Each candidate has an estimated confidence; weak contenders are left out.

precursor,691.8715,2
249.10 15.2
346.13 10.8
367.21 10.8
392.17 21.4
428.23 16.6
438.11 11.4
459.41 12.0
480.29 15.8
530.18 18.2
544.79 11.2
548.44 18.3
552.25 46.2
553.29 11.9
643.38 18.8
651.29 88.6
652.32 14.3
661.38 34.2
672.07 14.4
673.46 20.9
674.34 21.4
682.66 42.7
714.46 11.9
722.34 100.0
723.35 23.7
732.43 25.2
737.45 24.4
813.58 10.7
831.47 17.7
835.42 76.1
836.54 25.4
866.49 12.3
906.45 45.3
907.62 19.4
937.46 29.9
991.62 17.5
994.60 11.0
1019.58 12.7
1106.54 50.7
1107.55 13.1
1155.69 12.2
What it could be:
  LYSLALAVC[Carbamidomethyl]SASK (0.99)
Theoretical neutral mass: 1381.7275 Da; Share of listed intensity explained: 76%; Bonds covered: 8 of 12; Protein match: Phosphate butyryltransferase (HNR31_000141, A0A7V9Z3J5); Location: 299-311; Taxon: Thermaerobacillus caldiproteolyticus; Order taken from the database: L1-Y2, S10-K13
Explained peaks: 249.10 a(2) | 346.13 b(3)-18 | 392.17 y(4) | 544.79 y(11)-18(2+) | 548.44 b(5) | 552.25 y(5) | 553.29 y(5)+i | 643.38 b(6)-18 | 651.29 y(6) | 652.32 y(6)+i | 661.38 b(6) | 682.66 p-18(2+) | 714.46 b(7)-18 | 722.34 y(7) | 723.35 y(7)+i | 732.43 b(7) | 831.47 b(8) | 835.42 y(8) | 836.54 y(8)+i | 906.45 y(9) | 907.62 y(9)+i | 991.62 b(9) | 1019.58 y(10) | 1106.54 y(11) | 1107.55 y(11)+i

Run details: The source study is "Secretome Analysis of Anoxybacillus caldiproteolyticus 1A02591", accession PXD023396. Taxon: Thermaerobacillus caldiproteolyticus. Recorded for this sample: strain: 1A02591; material: culture supernatant (secretome); medium: casein medium (0.3% casein, 0.2% yeast extract, artificial seawater, pH 7.5); time: 12 h growth at 55°C; extract: TCA/acetone precipitated proteins, trypsin digest; genome: JAEILW000000000. Peptides were produced with trypsin as the protease. The measurements used LTQ Orbitrap Elite as the mass spectrometer and CID for fragmentation. MS2 resolution: low (0.5 m/z tolerance).